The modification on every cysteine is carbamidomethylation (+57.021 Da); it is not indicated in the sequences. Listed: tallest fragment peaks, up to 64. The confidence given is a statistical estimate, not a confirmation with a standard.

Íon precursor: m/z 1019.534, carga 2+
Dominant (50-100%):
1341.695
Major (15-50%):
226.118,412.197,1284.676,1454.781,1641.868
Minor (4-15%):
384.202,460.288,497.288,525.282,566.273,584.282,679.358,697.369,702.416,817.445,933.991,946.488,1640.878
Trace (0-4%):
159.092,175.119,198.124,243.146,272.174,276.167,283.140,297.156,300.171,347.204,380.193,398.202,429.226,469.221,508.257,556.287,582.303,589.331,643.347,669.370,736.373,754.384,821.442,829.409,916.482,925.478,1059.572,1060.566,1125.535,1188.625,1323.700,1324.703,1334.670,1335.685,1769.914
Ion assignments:
175.119: y1 +R
276.167: y2 +T
347.204: y3 +A
460.288: y4 +L
589.331: y5 +E
702.416: y6 +L
817.445: y7 +D
946.488: y8 +E
1059.572: y9 +L
1284.676: y11 +PQ
1341.695: y12 +G
1454.781: y13 +I
1640.878: y14 +W
398.202: b4
584.282: b5 +W
697.369: b6 +I
754.384: b7 +G
1323.700: y12-H2O
380.193: b4-H2O
566.273: b5-H2O
679.358: b6-H2O
736.373: b7-H2O
556.287: a5
669.370: a6
198.124: PQ-CO internal
226.118: PQ internal
272.174: WI-CO internal
283.140: GPQ internal
297.156: APQ internal
300.171: WI internal
412.197: PQW internal
525.282: PQWI internal
582.303: PQWIG internal
159.092: imm(W)
1060.566: y9 M+1
1324.703: y12-H2O M+1
Best hit: TAPQWIGPQLEDLELATR - 99%
Chemical formula: C91H144N24O29 | Theoretical neutral mass: 2037.0531 Da | Matched intensity: 83% | Backbone bonds with an ion: 13 of 17 | From protein: Phenylalanine ammonia-lyase (SMACR_05651, A0A8S8ZFE3) | Protein positions: 353-370 | Measured neutral mass: 2037.053 Da

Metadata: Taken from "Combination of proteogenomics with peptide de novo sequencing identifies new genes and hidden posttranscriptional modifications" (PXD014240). Sample origin: Sordaria macrospora. Sample details: strain: R19027 (wild type); genotype: wild type; genome: PRJNA391581; material: mycelium; time: 7 days; medium: BMM liquid medium; method: trypsin digestion, pH 8. Protease for the digest: trypsin.